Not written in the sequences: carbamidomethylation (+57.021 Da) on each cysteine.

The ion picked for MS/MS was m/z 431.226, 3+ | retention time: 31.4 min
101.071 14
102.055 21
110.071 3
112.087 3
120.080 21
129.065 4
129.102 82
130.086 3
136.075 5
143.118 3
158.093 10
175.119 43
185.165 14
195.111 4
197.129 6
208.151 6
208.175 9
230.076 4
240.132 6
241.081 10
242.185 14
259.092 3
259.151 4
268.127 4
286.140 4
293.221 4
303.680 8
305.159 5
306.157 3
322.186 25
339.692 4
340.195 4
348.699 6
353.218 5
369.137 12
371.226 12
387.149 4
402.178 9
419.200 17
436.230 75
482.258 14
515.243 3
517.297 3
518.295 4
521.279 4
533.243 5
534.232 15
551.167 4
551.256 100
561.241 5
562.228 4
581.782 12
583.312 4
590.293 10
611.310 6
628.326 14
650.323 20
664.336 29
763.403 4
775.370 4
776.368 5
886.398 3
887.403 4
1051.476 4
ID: LKEEQLDNFR (confidence 0.98)
Intensity explained: 63%
Cleavages seen: 7 of 9
Precursor neutral mass: 1290.656 Da
Residues the ladder does not order: L1-K2, E4-Q5
Annotation: {"imm(Q)": 101.07, "imm(E)": 102.06, "imm(R-NH3)": 112.09, "imm(F)": 120.08, "y(1)-NH3+": 158.09, "y(1)+": 175.12, "internal DN": 230.08, "internal EE-H2O": 241.08, "b(2)+": 242.19, "internal EE": 259.09, "y(2)-NH3+": 305.16, "b(5)-NH3++": 306.16, "y(2)+": 322.19, "b(3)-H2O+": 353.22, "internal EEQ-H2O": 369.14, "b(3)+": 371.23, "internal EEQ": 387.15, "y(3)-NH3+": 419.20, "y(3)+": 436.23, "b(4)-H2O+": 482.26, "internal KEEQ": 515.24, "y(4)-H2O+": 533.24, "y(4)-NH3+": 534.23, "y(4)+": 551.26, "b(5)-NH3+": 611.31, "b(5)+": 628.33, "y(5)+": 664.34, "y(6)-NH3+": 775.37}

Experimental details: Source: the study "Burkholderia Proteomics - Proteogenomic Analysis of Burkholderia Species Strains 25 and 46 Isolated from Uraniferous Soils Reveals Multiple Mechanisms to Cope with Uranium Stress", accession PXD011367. In terms of species, the sample is from Burkholderia sp. H5.7(2011). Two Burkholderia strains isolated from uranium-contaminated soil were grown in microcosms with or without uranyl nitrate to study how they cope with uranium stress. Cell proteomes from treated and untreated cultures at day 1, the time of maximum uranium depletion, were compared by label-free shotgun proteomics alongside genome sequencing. Recorded for this sample: strain: SRS-46; genome: SAMN08567954; material: cells; treatment: untreated (no uranium); dose: 0 µM uranium; time: 1 day; medium: 4 M medium with 0.04% yeast extract. Protein cleavage by trypsin. For these measurements the instrument was Q Exactive.